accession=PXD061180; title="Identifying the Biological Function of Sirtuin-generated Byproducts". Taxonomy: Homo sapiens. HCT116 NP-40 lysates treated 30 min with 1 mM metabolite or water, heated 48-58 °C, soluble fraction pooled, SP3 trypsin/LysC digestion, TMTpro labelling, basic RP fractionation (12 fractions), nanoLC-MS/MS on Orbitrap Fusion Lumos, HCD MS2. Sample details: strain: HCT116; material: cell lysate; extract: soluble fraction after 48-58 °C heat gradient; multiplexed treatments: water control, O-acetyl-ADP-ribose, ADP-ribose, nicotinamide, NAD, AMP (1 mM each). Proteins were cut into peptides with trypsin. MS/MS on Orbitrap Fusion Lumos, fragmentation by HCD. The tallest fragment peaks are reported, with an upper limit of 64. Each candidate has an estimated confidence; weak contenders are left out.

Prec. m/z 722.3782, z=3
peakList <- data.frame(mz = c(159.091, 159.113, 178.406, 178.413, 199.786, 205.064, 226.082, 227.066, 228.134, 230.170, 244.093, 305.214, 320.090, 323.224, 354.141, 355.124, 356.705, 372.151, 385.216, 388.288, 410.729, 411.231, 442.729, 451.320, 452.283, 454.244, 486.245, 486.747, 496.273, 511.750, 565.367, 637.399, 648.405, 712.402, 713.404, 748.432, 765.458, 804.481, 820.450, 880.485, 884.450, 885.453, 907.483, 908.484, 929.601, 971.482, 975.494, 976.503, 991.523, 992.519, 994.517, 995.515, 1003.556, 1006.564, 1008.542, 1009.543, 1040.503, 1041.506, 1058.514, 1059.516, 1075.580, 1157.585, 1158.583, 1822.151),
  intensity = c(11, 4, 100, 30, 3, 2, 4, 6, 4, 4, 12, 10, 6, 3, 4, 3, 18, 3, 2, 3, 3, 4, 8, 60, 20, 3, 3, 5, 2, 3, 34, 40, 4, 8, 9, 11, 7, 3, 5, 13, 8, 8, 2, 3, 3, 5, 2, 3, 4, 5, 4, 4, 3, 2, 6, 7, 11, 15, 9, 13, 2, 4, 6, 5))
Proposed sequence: (tmtpro)-FIM(ox)GDSSVQDQWK(tmtpro) - 99%
Formula: C84[13C]14H151N19[15N]4O29S; Error: +0.4 ppm; Share of listed intensity explained: 56%; Bond coverage: 11 of 12; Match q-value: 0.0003; Source protein: Tyrosine-protein phosphatase non-receptor type 1 (PTPN1, P18031); Position in protein: 280-292; Precursor neutral mass: 2164.113 Da
Identified fragments: y(1)+ +K(tmtpro) at 451.32, y(2)+ +W at 637.40, y(3)+ +Q at 765.46, y(4)+ +D at 880.49, y(5)+ +Q at 1008.54, b(1)+ +(tmtpro)-F at 452.28, b(2)+ +I at 565.37, b(3)+ +M(ox) at 712.40, b(5)+ +GD at 884.45, b(6)+ +S at 971.48, b(7)+ +S at 1058.51, b(8)+ +V at 1157.59, y(3)-NH3+ at 748.43, y(5)-NH3+ at 991.52, b(3)-CH4SO+ at 648.41, b(5)-CH4SO+ at 820.45, b(6)-CH4SO+ at 907.48, b(7)-CH4SO+ at 994.52, b(7)-H2O+ at 1040.50, int M(ox)G at 205.06, int VQ at 228.13, int QD at 244.09, int M(ox)GD at 320.09, int QDQ at 372.15, imm(W) at 159.09, cleaved tag at 305.21, b(5)+ isotope at 885.45, y(5)-NH3+ isotope at 992.52, b(7)-CH4SO+ isotope at 995.52, y(5)+ isotope at 1009.54, b(7)-H2O+ isotope at 1041.51